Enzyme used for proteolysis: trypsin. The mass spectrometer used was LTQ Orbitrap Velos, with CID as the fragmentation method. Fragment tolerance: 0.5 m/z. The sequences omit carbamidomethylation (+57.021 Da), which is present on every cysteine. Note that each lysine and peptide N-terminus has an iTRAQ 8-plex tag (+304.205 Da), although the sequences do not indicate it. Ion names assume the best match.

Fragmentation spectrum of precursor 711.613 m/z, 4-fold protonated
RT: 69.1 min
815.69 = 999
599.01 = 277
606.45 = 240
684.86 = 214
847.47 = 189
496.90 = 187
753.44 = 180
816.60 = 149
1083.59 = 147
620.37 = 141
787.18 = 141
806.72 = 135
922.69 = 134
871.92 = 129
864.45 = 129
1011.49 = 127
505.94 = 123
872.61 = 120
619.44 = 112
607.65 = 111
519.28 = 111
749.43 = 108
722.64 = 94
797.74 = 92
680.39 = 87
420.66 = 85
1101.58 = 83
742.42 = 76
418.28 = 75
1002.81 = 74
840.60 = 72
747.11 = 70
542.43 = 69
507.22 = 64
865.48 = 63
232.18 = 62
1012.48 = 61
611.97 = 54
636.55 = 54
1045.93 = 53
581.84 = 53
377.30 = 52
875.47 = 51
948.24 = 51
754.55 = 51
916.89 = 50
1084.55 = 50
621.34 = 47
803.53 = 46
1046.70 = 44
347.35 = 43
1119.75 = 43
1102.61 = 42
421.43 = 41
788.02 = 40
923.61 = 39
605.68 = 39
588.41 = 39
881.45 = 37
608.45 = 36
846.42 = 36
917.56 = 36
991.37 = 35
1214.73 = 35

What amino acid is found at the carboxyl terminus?
Residue: arginine (R).

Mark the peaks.
232.18 -> y(2) | 347.35 -> y(3) | 418.28 -> y(4) | 519.28 -> y(5) | 620.37 -> y(6) | 749.43 -> y(7) | 864.45 -> y(8) | 1011.49 -> y(9) | 722.64 -> y(10)(2+) | 787.18 -> y(11)(2+) | 815.69 -> y(12)(2+) | 871.92 -> y(13)(2+) | 922.69 -> y(14)(2+) | 1119.75 -> y(17)(2+) | 606.45 -> b(3) | 753.44 -> b(4) | 840.60 -> b(5) | 1101.58 -> b(7) | 1214.73 -> b(8) | 846.42 -> y(8)-H2O | 847.47 -> y(8)-NH3 | 588.41 -> b(3)-H2O | 1083.59 -> b(7)-H2O | 621.34 -> y(6)+i | 754.55 -> b(4)+i | 865.48 -> y(8)+i | 1012.48 -> y(9)+i | 1084.55 -> b(7)-H2O+i | 1102.61 -> b(7)+i

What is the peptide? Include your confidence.
TTVFSCTLGEKFDETTADGR
P(correct): 0.99

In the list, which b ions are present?
b3, b4, b5, b7 and b8.